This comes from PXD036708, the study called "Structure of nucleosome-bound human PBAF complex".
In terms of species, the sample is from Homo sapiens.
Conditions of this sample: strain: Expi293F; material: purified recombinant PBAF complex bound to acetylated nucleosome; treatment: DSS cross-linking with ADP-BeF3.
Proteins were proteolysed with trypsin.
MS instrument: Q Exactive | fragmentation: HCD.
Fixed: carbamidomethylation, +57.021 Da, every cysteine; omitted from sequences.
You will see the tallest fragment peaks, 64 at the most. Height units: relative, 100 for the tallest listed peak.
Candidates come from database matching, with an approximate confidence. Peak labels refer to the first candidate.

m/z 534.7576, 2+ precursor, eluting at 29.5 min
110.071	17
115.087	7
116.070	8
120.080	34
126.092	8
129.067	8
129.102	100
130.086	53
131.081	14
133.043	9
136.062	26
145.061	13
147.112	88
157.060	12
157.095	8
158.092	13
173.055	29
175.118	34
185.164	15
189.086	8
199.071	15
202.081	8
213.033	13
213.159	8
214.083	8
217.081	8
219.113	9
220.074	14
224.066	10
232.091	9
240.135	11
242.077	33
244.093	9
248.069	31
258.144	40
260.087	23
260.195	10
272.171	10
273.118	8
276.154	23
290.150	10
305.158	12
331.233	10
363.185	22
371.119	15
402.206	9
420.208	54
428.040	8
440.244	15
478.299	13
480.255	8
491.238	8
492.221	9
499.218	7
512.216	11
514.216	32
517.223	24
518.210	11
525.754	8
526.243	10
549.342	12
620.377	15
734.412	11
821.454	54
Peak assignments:
y1 +K	147.112
y2 +L	260.195
y3 +A	331.233
y4 +F	478.299
y5 +A	549.342
y6 +A	620.377
y7 +N	734.412
y8 +S	821.454
y9++ +C	491.238
b2 +SC	248.069
y1-H2O	129.102
y1-NH3	130.086
a2	220.074
parent-H2O++	525.754
parent-NH3++	526.243
int(SNA)	273.118
int(AAF)	290.150
imm(F)	120.080
imm(C(cam))	133.043
Peptide call: SCSNAAFALK
Certainty: 99%
Modifications: only the fixed ones | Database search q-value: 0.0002